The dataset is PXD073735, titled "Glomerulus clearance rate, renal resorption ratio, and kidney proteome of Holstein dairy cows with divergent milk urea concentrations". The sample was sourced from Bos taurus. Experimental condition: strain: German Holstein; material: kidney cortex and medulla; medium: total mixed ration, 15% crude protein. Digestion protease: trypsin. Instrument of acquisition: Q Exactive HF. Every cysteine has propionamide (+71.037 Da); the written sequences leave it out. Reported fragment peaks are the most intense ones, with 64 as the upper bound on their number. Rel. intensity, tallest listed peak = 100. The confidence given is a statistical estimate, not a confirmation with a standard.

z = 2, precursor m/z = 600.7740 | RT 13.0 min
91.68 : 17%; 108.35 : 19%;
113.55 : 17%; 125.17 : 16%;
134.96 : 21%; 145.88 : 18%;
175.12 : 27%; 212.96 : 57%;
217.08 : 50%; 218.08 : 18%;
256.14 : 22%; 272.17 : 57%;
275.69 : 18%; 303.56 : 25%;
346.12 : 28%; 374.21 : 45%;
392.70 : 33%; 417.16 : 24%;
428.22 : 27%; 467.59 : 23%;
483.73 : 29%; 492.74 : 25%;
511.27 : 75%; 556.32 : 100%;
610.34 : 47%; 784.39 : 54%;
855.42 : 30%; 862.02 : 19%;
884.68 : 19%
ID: TDEACVHAQR
Est. probability: 0.99
Alternatives: none
Formula: C47H77N17O18S | Mass error: -1.6 ppm | Share of listed intensity explained: 51% | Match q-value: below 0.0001 | Precursor neutral mass: 1199.533 Da
Assigned peaks: 175.12 [y1] | 374.21 [y3] | 511.27 [y4] | 610.34 [y5] | 784.39 [y6] | 392.70 [y6 2+] | 855.42 [y7] | 428.22 [y7 2+] | 492.74 [y8 2+] | 217.08 [b2] | 346.12 [b3] | 417.16 [b4] | 483.73 [y8-H2O 2+]